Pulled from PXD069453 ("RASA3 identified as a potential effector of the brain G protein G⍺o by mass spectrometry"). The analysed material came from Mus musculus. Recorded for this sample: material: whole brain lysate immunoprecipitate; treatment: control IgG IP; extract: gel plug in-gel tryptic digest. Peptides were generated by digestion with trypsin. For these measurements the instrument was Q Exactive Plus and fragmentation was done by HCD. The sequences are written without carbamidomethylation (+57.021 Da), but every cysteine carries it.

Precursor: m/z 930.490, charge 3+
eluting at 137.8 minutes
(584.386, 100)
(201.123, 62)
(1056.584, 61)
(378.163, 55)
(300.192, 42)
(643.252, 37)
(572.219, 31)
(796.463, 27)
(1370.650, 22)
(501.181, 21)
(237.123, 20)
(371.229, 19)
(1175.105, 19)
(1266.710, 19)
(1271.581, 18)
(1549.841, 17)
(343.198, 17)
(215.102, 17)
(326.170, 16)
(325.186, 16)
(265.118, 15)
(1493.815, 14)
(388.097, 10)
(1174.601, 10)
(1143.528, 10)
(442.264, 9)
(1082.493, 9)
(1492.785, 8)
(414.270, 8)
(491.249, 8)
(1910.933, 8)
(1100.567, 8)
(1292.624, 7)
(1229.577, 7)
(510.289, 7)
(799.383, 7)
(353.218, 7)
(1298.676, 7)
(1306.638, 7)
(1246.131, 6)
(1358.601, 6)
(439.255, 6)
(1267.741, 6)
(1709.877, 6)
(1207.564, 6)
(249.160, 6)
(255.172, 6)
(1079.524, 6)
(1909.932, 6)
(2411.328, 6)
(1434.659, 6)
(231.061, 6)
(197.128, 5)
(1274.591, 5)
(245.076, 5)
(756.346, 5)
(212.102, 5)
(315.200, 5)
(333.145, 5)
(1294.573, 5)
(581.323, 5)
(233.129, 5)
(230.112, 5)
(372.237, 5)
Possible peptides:
1. SLVAAPVEIAECGPEPIPYPDPALKR (confidence 0.90)
Modified residues: only the fixed ones
Calculated mass: 2788.4470 Da
Explained intensity: 48%
Bonds covered: 11 of 25
Source protein: Neurobeachin (Nbea, Q9EPN1)
Location: 1739-1764
Organism: Mus musculus
Measured neutral mass: 2788.448 Da
Order not shown by the fragments: S1-L2, P6-I9, A10-E11, G13-E15, P16-I17, P18-Y19, P20-D21, P22-R26
Fragment ions: 584.39 y5; 796.46 y7; 1056.58 y9; 1266.71 y11; 1549.84 y14; 1709.88 y15; 1909.93 y17; 1174.60 y21^2+; 201.12 b2; 300.19 b3; 371.23 b4; 442.26 b5; 353.22 b4-H2O; 414.27 a5; 197.13 int PV; 326.17 int PVE; 439.26 int PVEI; 510.29 int PVEIA; 1175.11 y21^2+ M+1; 1910.93 y17 M+1